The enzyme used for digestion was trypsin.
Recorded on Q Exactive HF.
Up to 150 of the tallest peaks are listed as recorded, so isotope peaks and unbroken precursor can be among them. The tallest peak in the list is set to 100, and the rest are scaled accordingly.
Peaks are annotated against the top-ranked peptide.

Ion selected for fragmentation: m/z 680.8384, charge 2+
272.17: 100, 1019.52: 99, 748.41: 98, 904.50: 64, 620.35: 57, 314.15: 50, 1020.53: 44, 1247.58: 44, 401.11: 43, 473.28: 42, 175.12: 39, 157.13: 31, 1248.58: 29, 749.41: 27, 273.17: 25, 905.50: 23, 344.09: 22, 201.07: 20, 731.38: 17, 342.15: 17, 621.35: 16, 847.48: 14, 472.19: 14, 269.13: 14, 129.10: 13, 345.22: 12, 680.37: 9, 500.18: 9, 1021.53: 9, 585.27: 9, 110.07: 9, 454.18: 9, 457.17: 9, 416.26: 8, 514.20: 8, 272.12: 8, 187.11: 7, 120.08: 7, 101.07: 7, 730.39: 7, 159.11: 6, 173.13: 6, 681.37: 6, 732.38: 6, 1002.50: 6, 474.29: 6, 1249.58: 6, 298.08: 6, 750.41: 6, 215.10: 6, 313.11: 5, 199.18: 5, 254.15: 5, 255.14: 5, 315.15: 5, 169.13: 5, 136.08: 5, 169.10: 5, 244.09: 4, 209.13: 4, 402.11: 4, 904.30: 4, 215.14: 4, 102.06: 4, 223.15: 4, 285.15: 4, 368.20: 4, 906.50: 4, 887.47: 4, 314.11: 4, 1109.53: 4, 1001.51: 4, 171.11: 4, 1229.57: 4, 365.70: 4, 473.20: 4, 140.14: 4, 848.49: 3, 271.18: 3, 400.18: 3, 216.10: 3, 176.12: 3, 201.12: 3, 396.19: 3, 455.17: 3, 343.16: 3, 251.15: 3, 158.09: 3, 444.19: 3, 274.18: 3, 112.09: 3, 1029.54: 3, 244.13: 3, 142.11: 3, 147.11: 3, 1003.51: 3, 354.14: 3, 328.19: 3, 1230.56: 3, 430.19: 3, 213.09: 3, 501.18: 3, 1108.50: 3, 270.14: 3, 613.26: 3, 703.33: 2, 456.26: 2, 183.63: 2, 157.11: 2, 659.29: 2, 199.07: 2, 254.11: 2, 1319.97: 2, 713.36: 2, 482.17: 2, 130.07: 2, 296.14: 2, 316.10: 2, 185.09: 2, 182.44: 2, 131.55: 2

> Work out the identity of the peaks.
175.12 [y1] | 345.22 [y3] | 416.26 [y4] | 473.28 [y5] | 620.35 [y6] | 748.41 [y7] | 847.48 [y8] | 904.50 [y9] | 1019.52 [y10] | 1247.58 [y11] | 342.15 [b2] | 457.17 [b3] | 514.20 [b4] | 613.26 [b5] | 157.11 [y1-H2O] | 158.09 [y1-NH3] | 271.18 [y2-NH3] | 328.19 [y3-NH3] | 456.26 [y5-NH3] | 731.38 [y7-NH3] | 887.47 [y9-NH3] | 1001.51 [y10-H2O] | 1002.50 [y10-NH3] | 1229.57 [y11-H2O] | 314.15 [a2] | 585.27 [a5] | 171.11 [int GI] | 272.12 [int DGV] | 285.15 [int GVQ] | 344.09 [int C(+125.05)D] | 400.18 [int DGVQ] | 401.11 [int C(+125.05)DG] | 500.18 [int C(+125.05)DGV] | 101.07 [immonium Q] | 112.09 [immonium R-NH3] | 120.08 [immonium F] | 176.12 [y1 M+1] | 315.15 [a2 M+1] | 402.11 [int C(+125.05)DG M+1] | 474.29 [y5 M+1] | 501.18 [int C(+125.05)DGV M+1] | 621.35 [y6 M+1] | 749.41 [y7 M+1] | 750.41 [y7 M+2] | 848.49 [y8 M+1] | 905.50 [y9 M+1] | 1003.51 [y10-NH3 M+1] | 1020.53 [y10 M+1] | 1021.53 [y10 M+2] | 1248.58 [y11 M+1] | 1249.58 [y11 M+2]

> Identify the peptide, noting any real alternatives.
{"IC(+125.05)DGVQFGAGIR": "99%"}

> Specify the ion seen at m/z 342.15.
The annotation at m/z 342.15 is b2, which stands for the first 2 residues (IC), charge 1+.

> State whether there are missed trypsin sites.
None were missed.

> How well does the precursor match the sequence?
Theoretical m/z 680.8375; mass error +1.3 ppm.